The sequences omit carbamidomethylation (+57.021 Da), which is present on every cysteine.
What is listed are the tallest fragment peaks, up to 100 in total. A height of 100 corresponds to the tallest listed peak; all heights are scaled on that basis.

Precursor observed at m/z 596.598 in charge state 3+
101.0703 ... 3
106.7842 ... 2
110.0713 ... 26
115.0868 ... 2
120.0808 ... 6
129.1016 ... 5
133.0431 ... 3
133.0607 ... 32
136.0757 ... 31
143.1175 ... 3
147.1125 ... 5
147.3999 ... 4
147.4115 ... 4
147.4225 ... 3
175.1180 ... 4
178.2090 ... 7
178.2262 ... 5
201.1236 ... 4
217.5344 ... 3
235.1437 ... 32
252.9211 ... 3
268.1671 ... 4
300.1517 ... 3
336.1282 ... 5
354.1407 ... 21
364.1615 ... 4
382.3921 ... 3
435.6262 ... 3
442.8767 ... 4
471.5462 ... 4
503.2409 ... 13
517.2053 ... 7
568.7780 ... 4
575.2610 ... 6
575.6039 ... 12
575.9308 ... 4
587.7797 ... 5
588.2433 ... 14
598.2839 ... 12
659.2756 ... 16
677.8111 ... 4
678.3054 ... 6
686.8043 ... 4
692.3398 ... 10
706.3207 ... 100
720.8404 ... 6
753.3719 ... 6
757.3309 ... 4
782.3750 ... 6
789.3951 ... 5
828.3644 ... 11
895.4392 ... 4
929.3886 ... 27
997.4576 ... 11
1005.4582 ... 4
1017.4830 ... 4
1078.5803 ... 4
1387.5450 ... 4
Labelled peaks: 133.0607 y1; 354.1407 b3; 517.2053 b4; 588.2433 b5; 659.2756 b6; 677.8111 b12^2; 706.3207 b13^2; 828.3644 b15^2; 336.1282 b3-18; 575.2610 precursor-64^3; 101.0703 immonium Q; 110.0713 immonium H; 136.0757 immonium Y; 575.6039 precursor-64^3+i; 575.9308 precursor-64^3+2i; 678.3054 b12^2+i
Hits:
1) SEHYAAPQLHGYGPM[Oxidation]N (confidence 99%)
Intensity explained: 54% | Bond coverage: 7 of 15 | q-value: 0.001 | Neutral mass: 1786.772 Da | Cleavage: one end was not made by the enzyme | Order taken from the database: S1-H3, P7-Y12, P14-M15

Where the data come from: Sample conditions: run type: standard; material: synthetic tryptic peptide pool. The peptide ions were fragmented by HCD; the mass spectrometer was Orbitrap Fusion ETD. These are synthetic peptides, not a digest.